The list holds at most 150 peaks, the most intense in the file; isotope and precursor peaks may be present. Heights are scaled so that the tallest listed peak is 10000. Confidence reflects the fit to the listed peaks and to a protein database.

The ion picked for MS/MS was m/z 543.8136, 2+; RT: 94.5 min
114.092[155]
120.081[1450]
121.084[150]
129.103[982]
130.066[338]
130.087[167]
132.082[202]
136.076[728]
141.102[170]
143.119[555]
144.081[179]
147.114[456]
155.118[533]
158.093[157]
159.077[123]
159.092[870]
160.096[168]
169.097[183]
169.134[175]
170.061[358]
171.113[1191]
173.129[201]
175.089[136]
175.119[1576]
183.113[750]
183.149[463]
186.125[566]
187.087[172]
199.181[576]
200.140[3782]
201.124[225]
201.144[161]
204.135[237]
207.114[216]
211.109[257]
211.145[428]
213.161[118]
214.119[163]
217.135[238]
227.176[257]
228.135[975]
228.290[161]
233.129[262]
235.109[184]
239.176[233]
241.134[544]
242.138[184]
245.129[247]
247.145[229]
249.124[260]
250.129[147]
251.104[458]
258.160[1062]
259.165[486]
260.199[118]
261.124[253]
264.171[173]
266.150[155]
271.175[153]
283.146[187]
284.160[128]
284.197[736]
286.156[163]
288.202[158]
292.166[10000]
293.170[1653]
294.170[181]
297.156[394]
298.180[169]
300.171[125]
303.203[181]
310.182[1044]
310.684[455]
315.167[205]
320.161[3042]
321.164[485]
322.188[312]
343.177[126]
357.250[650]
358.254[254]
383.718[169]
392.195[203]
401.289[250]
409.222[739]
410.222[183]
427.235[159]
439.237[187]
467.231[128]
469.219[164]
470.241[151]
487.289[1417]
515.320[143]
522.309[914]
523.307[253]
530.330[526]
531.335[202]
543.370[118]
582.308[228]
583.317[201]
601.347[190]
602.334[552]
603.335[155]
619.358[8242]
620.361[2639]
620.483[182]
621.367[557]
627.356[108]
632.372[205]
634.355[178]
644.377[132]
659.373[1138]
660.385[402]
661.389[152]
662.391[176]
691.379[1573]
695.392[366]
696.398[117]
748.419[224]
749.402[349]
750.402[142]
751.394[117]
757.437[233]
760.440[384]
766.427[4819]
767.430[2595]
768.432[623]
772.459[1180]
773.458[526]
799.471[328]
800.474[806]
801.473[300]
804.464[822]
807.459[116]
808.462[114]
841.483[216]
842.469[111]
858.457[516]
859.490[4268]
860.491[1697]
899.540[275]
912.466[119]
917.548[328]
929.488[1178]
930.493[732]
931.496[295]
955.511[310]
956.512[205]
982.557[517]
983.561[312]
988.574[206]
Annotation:
y1 175.119
y2 288.202
y3 401.289
y4 530.330
y5 659.373
y6 772.459
y7 859.490
b2 228.135
b3 315.167
y1-NH3 158.093
y2-NH3 271.175
y7-H2O 841.483
y7-NH3 842.469
b2-NH3 211.109
b3-H2O 297.156
a2 200.140
a2 iso1 201.144
y4 iso1 531.335
y6 iso1 773.458
y7 iso1 860.491
Possible identities:
1. NLSLEEIIR (very strong)
Elemental formula: C47H83N13O16 | Precursor mass error: +4.2 ppm | Neutral mass: 1085.613 Da

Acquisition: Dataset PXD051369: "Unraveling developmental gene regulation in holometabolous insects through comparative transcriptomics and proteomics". Organism: Bombyx mori. Sample conditions: material: whole animal; time: pupa, day 3 post-pupation; stage: pupa. Protein digestion was performed with trypsin. The fragmentation method was HCD, and the measurements were made on Orbitrap Exploris 480.